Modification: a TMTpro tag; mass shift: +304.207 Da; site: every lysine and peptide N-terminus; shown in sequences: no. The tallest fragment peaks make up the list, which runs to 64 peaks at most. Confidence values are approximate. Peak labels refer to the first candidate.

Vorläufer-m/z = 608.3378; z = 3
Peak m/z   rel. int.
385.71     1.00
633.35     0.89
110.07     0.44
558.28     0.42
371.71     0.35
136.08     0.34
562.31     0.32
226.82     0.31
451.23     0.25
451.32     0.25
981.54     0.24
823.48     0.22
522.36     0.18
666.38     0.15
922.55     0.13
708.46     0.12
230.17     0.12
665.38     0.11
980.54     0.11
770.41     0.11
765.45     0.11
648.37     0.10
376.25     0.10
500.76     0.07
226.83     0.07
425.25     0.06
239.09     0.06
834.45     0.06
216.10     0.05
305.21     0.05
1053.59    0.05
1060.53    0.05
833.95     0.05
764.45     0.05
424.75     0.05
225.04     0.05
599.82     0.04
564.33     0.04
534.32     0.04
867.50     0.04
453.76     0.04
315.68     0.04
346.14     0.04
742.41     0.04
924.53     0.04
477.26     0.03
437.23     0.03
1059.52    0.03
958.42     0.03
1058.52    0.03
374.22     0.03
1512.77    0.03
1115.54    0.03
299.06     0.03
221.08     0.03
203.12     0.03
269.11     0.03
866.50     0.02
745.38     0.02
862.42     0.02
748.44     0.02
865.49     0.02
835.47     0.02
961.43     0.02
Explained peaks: 451.32 y1, 522.36 y2, 708.46 y4, 823.48 y5, 922.55 y6, 1053.59 y7, 376.25 b1, 562.31 b3, 633.35 b4, 770.41 b5, 385.71 b5^2, 451.23 b6^2, 500.76 b7^2, 1115.54 b8, 558.28 b8^2, 534.32 a3, 742.41 a5, 269.11 internal HM, 346.14 internal MVD, 110.07 Imm-H, 305.21 whole tag
Peptide call: AGEAHMVDVSAK
Confidence: 99%
PTMs: only the fixed ones | Elemental formula: C66[13C]14H133N17[15N]4O24S | Monoisotopic mass: 1821.9904 Da | Error: +0.6 ppm | Intensity explained: 60% | Bond coverage: 9 of 11 | Observed mass: 1821.992 Da | Order not shown by the fragments: G2-E3, V9-S10

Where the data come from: Proteolysis was carried out with trypsin. Mass spectrometer: Orbitrap Fusion Lumos.